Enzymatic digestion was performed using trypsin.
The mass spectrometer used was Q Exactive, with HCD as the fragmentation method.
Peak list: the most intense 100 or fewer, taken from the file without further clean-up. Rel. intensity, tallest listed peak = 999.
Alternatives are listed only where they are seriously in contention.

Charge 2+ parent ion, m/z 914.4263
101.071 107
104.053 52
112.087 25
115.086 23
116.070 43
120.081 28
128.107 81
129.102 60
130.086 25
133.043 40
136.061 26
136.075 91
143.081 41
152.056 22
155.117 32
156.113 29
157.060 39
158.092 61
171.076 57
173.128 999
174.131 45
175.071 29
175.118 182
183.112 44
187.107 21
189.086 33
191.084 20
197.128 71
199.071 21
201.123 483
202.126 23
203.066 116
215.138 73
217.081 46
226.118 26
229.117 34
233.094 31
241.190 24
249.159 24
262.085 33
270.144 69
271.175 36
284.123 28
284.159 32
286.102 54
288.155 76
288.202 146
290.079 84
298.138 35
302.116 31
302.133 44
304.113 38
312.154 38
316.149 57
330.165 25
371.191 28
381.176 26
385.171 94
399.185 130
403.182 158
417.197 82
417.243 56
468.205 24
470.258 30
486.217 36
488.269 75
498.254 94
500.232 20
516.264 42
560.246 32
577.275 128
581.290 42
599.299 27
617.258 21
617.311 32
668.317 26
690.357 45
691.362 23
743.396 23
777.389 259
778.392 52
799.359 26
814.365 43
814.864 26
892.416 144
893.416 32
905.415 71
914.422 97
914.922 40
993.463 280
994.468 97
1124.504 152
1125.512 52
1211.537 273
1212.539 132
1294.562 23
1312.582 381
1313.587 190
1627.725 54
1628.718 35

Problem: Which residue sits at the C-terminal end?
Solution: Arginine, i.e. R.

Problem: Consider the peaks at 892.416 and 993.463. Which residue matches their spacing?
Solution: Gap of 101.047 observed, consistent with residue mass 101.048 for threonine (T).

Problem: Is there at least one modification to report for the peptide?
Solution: Yes, it bears carbamidomethylation on C13.

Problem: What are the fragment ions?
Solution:
| m/z | ion |
|---|---|
| 175.12 | y1 |
| 288.20 | y2 |
| 417.24 | y3 |
| 577.28 | y4 |
| 690.36 | y5 |
| 777.39 | y6 |
| 892.42 | y7 |
| 993.46 | y8 |
| 1124.50 | y9 |
| 1211.54 | y10 |
| 1312.58 | y11 |
| 1627.73 | y14 |
| 814.37 | y14(2+) |
| 201.12 | b2 |
| 288.16 | b3 |
| 403.18 | b4 |
| 516.26 | b5 |
| 617.31 | b6 |
| 158.09 | y1-17 |
| 271.18 | y2-17 |
| 560.25 | y4-17 |
| 1294.56 | y11-18 |
| 183.11 | b2-18 |
| 270.14 | b3-18 |
| 385.17 | b4-18 |
| 498.25 | b5-18 |
| 599.30 | b6-18 |
| 173.13 | a2 |
| 488.27 | a5 |
| 905.42 | parent-18(2+) |
| 914.42 | parent(2+) |
| 171.08 | TS-18 internal |
| 175.07 | SD-28 internal |
| 187.11 | VS internal |
| 189.09 | TS internal |
| 197.13 | IT-18 internal |
| 199.07 | TD-18 internal |
| 203.07 | SD internal |
| 215.14 | IT internal |
| 217.08 | TD internal |
| 229.12 | DI internal |
| 233.09 | MT internal |
| 262.09 | C[+57.0215]E-28 internal |
| 284.12 | VSD-18 internal |
| 286.10 | TDS-18 internal |
| 290.08 | C[+57.0215]E internal |
| 298.14 | SDI-18 internal |
| 302.13 | VSD internal |
| 304.11 | TDS internal |
| 312.15 | DIT-18 internal |
| 316.15 | SDI internal |
| 330.17 | DIT internal |
| 417.20 | SDIT internal |
| 104.05 | imm. M |
| 112.09 | imm. R-17 |
| 133.04 | imm. C(cam) |
| 174.13 | a2 iso1 |
| 202.13 | b2 iso1 |
| 691.36 | y5 iso1 |
| 778.39 | y6 iso1 |
| 814.86 | y14(2+) iso1 |
| 893.42 | y7 iso1 |
| 914.92 | parent(2+) iso1 |
| 994.47 | y8 iso1 |
| 1125.51 | y9 iso1 |
| 1212.54 | y10 iso1 |
| 1313.59 | y11 iso1 |
| 1628.72 | y14 iso1 |

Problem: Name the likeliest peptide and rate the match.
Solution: TVSDITSMTDSLC[+57.0215]ELR 99%

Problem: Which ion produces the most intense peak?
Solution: m/z 173.128 is due to a2, that is, the first 2 residues (TV), charge 1+, minus CO.